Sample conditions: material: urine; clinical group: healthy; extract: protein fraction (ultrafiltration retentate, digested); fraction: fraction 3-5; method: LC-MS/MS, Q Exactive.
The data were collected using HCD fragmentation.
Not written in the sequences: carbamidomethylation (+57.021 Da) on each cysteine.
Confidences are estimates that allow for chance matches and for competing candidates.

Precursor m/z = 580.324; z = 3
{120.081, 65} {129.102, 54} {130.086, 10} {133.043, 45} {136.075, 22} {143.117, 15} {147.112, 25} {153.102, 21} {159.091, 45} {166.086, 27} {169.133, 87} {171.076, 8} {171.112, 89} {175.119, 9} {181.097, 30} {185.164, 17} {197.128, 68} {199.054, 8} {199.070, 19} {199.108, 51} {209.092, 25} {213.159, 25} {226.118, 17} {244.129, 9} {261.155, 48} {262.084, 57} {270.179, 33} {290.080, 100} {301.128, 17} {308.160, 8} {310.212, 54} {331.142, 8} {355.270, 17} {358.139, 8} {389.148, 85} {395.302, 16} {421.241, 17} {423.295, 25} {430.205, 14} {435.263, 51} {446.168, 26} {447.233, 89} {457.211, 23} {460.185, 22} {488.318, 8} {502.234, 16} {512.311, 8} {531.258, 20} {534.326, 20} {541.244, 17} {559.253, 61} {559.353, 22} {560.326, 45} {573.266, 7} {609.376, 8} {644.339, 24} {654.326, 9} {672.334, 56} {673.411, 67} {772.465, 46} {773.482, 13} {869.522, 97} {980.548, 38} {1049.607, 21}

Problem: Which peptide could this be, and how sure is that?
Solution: CEVIGIPTPVLIWNK
Chance of being right: 0.99

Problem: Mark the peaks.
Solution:
129.102: y1-H2O
130.086: y1-NH3
133.043: a1
143.117: int. IG-CO
147.112: y1
159.091: W immonium
169.133: int. PV-CO
171.112: int. IG
181.097: int. PT-H2O
185.164: int. VI-CO
197.128: int. PV
199.108: int. PT
213.159: int. VI
244.129: y2-NH3
261.155: y2
262.084: a2
270.179: int. VIG
290.080: b2
301.128: int. WN
310.212: int. PVL
389.148: b3
423.295: int. PVLI
430.205: y3-NH3
435.263: y7++
447.233: y3
502.234: b4
531.258: a5
541.244: b5-H2O
559.253: b5
609.376: int. PVLIW
644.339: a6
654.326: b6-H2O
672.334: b6
772.465: y6
869.522: y7
1049.607: y9-H2O

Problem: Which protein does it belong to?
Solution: Insulin-like growth factor-binding protein 7 (IGFBP7, Q16270), residues 181 to 195.

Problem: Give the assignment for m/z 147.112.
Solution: At m/z 147.112: y1, corresponding to the last residue (K), charge 1+.

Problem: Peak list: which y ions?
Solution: y1, y2, y3, y6 and y7.